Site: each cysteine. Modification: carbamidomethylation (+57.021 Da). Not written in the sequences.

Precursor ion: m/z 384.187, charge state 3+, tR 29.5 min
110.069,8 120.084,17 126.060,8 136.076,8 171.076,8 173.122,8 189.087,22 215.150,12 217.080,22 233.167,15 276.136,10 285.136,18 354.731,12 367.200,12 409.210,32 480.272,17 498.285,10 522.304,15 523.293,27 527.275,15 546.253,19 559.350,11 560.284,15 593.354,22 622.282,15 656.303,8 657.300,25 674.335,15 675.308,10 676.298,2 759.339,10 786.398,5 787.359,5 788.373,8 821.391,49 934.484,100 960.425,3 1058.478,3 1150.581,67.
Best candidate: SELFQHFDK
ID confidence: near certain
Other candidates: none found
Share of listed intensity explained: 48% | Order not fixed by the main ion series: S1-E2, F7-K9
Fragment matches: 110.069 -> immonium H | 189.087 -> a2 | 217.080 -> b2 | 276.136 -> internal FQ | 285.136 -> internal HF | 409.210 -> y3 | 546.253 -> y4 | 656.303 -> y5-H2O | 657.300 -> y5-NH3 | 674.335 -> y5 | 821.391 -> y6 | 934.484 -> y7

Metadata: Digestion enzyme: trypsin.